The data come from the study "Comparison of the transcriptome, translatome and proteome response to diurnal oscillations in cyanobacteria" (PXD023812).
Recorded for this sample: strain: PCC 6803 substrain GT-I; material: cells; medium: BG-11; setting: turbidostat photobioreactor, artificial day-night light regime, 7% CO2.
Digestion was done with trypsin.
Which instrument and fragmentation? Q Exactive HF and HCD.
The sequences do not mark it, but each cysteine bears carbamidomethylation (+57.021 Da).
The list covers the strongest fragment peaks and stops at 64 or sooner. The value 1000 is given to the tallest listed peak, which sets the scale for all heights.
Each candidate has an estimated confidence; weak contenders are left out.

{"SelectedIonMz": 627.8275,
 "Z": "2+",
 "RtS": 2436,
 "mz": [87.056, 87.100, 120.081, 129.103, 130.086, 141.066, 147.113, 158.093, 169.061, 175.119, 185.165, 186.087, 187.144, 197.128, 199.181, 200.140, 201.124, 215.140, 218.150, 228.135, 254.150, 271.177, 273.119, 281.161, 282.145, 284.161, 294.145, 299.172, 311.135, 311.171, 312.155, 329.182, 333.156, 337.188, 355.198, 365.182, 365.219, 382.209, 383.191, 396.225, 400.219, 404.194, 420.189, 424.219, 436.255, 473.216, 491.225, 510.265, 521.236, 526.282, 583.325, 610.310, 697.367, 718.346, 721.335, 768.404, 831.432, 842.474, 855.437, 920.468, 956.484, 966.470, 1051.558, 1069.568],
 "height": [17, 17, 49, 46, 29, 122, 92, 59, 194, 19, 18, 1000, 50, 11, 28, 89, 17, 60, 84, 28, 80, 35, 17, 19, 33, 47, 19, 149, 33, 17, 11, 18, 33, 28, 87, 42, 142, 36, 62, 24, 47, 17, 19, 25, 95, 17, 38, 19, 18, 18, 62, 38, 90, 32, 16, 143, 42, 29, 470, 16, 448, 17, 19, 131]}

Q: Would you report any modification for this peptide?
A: No, none to report.

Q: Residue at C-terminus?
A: It is lysine (K).

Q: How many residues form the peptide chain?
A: Peptide length = 12 residues.

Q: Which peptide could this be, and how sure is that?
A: ANLTSANFAFAK (near certain, 99%)

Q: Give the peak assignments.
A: 186.087 b2 | 855.437 y8 | 956.484 y9 | 169.061 b2-NH3 | 299.172 b3 | 768.404 y7 | 365.219 y3 | 1069.568 y10 | 436.255 y4 | 147.113 y1 | 697.367 y6 | 200.140 y2-H2O | 218.150 y2 | 583.325 y5 | 383.191 b4-NH3 | 215.140 internal LT | 158.093 a2 | 187.144 internal LT-CO | 120.081 immonium F | 400.219 b4 | 129.103 y1-H2O | 382.209 b4-H2O | 271.177 a3 | 333.156 internal ANF | 282.145 b3-NH3 | 130.086 y1-NH3 | 228.135 internal NL | 420.189 internal SANF | 281.161 b3-H2O | 1051.558 y10-H2O | 526.282 y10-H2O 2+ | 329.182 internal NLT | 201.124 y2-NH3 | 311.171 internal NLT-H2O | 273.119 internal SAN | 404.194 internal ANFA | 87.056 immonium N | 197.128 internal LT-H2O

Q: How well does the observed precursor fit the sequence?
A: Taking 627.8275 as the calculated m/z, the error equals 0.0 ppm.

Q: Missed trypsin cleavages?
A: None.

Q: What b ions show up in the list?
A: b2, b3 and b4.

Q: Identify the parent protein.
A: Slr0967 protein (slr0967, P72857), residues 106 to 117.